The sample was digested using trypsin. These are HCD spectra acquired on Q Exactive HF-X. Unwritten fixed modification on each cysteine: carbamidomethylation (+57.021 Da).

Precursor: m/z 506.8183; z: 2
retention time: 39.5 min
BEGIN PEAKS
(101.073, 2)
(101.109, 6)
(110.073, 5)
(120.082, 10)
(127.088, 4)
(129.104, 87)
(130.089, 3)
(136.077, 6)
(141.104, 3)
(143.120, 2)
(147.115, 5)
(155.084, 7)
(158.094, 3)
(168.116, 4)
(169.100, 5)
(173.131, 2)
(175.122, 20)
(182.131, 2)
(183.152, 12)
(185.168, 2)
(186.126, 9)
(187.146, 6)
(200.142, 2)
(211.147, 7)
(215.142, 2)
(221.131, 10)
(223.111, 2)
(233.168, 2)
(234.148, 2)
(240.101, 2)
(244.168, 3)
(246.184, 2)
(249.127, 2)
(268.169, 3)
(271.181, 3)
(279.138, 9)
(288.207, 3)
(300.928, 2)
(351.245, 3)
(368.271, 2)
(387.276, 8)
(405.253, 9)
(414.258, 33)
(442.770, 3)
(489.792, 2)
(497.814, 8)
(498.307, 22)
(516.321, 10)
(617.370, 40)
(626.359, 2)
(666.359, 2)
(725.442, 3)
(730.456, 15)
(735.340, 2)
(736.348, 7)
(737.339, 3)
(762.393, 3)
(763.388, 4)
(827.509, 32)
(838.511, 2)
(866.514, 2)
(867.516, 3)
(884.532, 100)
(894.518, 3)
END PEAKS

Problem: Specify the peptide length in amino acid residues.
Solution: Length: 9 residues.

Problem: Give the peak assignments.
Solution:
m/z 101.11: a1
m/z 127.09: int(GP-CO)
m/z 155.08: int(GP)
m/z 158.09: y1-NH3
m/z 168.12: b2-H2O
m/z 169.10: b2-NH3
m/z 175.12: y1
m/z 183.15: int(PL-CO)
m/z 186.13: b2
m/z 187.15: int(LT-CO)
m/z 211.15: int(PL)
m/z 215.14: int(LT)
m/z 268.17: int(GPL)
m/z 271.18: y2-NH3
m/z 288.21: y2
m/z 387.28: y3
m/z 405.25: y7-H2O++
m/z 414.26: y7++
m/z 442.77: y8++
m/z 497.81: p-H2O++
m/z 498.31: p-NH3++
m/z 516.32: y4
m/z 617.37: y5
m/z 626.36: b6
m/z 730.46: y6
m/z 827.51: y7
m/z 838.51: b8
m/z 866.51: y8-H2O
m/z 884.53: y8

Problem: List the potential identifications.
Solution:
1) KGPLTEVLR - confident, 99%

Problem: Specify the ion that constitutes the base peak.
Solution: At m/z 884.532 the ion is y8, which denotes the last 8 residues (GPLTEVLR), charge 1+.

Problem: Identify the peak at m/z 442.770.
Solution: m/z 442.770 is assigned as y8++, that is, the last 8 residues (GPLTEVLR), charge 2+.